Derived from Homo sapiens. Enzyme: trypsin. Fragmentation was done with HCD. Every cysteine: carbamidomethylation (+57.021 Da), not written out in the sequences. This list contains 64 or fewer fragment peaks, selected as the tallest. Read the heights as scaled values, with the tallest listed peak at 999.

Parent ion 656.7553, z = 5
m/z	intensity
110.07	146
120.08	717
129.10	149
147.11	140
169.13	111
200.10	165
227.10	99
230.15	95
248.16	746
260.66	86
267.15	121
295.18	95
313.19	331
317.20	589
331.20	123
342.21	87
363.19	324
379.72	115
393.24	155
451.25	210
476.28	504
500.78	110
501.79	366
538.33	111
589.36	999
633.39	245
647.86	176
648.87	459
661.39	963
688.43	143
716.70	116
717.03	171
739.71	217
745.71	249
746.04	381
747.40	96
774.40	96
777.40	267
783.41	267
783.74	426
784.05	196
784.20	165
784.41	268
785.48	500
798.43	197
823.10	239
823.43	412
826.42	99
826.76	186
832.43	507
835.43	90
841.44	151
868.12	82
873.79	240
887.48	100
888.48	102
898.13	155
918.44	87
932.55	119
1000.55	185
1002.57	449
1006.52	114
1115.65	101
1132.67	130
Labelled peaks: y1 at 147.11, y2 at 248.16, y3 at 363.19, y4 at 476.28, y5 at 589.36, y5++ at 295.18, y6 at 688.43, y7 at 785.48, y7++ at 393.24, y8 at 932.55, y10 at 1132.67, y20+++ at 798.43, y21+++ at 841.44, y22+++ at 873.79, b3 at 451.25, b5 at 661.39, b5++ at 331.20, b6++ at 379.72, b7 at 887.48, b17+++ at 716.70, b18+++ at 745.71, b19+++ at 783.41, b20+++ at 832.43, y1-H2O at 129.10, y2-H2O at 230.15, y10-NH3 at 1115.65, a2 at 267.15, a5 at 633.39, int(PE) at 227.10, int(LID) at 342.21, int(PVLID) at 538.33, immonium H at 110.07, immonium F at 120.08, b17+++ isotope at 717.03, b18+++ isotope at 746.04, b19+++ isotope at 783.74, b7 isotope at 888.48
Call: FFRPLPESYDQFKQNIHSLFPVLIDTK, 99%
Calculated mass: 3278.7128 Da; Error: +8.3 ppm; Intensity explained: 63%; Cleavages seen: 14 of 26; Protein match: Poly(A)-specific ribonuclease PNLDC1 (PNLDC1, Q8NA58); Position in protein: 268-294; Protein's organism: Homo sapiens; Observed mass: 3278.740 Da